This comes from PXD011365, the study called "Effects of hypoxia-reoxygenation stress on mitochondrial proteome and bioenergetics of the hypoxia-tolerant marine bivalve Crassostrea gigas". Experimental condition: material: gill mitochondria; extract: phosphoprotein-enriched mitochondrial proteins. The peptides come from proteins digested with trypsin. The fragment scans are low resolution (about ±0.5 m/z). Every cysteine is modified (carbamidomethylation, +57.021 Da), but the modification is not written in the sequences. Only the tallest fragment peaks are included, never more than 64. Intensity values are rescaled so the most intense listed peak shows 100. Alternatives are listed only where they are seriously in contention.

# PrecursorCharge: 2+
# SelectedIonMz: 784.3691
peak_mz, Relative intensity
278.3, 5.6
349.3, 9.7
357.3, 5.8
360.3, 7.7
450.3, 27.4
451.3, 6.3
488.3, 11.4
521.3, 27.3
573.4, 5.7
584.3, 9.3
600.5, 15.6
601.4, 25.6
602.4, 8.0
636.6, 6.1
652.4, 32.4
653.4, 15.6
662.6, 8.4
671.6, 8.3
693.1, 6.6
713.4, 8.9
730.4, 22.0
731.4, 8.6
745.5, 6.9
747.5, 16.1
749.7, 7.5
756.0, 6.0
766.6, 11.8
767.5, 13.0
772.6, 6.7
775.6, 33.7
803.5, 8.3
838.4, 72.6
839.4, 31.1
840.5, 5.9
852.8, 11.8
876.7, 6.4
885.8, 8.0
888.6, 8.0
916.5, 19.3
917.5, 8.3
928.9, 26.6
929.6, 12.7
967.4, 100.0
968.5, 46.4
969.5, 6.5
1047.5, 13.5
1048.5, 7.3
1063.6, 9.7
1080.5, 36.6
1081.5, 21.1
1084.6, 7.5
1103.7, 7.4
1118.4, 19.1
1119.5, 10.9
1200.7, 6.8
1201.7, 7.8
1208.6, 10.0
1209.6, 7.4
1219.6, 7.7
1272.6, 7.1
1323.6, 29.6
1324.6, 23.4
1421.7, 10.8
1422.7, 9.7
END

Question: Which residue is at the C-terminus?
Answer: Lysine (K)

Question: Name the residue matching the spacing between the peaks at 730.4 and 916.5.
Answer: The spacing comes out at 186.1. That corresponds to tryptophan (W), residue mass 186.1.

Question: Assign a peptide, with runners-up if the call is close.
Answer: MLDQLEWMATAMK
Estimated probability: 0.99
Next best: n/a

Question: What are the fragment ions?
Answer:
ion	m/z
y_8	967.4
y_7	838.4
y_8 M+1	968.5
y_9	1080.5
prec-H2O++	775.6
y_6	652.4
y_7 M+1	839.4
y_11	1323.6
y_4	450.3
y_5	521.3
b_5	601.4
y_11 M+1	1324.6
b_6	730.4
y_9 M+1	1081.5
b_7	916.5
b_9	1118.4
y_6 M+1	653.4
b_8	1047.5
b_4	488.3
b_9 M+1	1119.5
b_12	1421.7
y_10	1208.6
b_12 M+1	1422.7
y_9-NH3	1063.6
y_3	349.3
b_5-NH3	584.3
b_6-NH3	713.4
b_6 M+1	731.4
y_11++	662.6
b_7 M+1	917.5
b_5 M+1	602.4
b_10-H2O	1201.7
b_10	1219.6
b_3	360.3
y_10 M+1	1209.6
b_8 M+1	1048.5
b_11-H2O	1272.6
y_4 M+1	451.3
a_5	573.4
y_2	278.3

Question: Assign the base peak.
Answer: Assignment for m/z 967.4: y_8, i.e. the last 8 residues (EWMATAMK), charge 1+.

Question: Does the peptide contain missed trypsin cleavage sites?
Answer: Count: 0.